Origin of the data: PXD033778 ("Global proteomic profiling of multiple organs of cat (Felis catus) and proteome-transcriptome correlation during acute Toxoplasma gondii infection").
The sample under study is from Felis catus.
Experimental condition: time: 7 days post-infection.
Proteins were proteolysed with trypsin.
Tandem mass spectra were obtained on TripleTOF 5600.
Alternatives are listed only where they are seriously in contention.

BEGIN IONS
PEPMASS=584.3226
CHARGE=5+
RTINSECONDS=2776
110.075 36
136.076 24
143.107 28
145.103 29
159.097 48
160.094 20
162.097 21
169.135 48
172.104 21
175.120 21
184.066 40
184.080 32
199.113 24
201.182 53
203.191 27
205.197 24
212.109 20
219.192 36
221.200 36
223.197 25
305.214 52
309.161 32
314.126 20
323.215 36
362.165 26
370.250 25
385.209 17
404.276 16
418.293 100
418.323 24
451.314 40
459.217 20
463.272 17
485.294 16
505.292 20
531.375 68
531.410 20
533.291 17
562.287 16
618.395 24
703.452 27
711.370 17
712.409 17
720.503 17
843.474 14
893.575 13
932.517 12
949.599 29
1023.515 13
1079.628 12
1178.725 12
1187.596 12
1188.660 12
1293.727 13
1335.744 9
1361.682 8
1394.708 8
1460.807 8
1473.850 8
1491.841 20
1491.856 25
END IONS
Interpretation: [iTRAQ8plex]-ILPVFDEPPNPTDVEETLK[iTRAQ8plex]R, probability 90%
Modified residues: an iTRAQ 8-plex tag on the N-terminus and an iTRAQ 8-plex tag on K19
Elemental formula: C118[13C]14H213N31[15N]2O40
Precursor error: -10.0 ppm
Neutral mass: 2916.577 Da
Explained peaks:
y1 175.120
cleaved tag 305.214
b1 418.293
b2 531.375
y3 720.503
y6 1079.628
y7 1178.725
y8 1293.727
y10-H2O 1473.850
y10 1491.841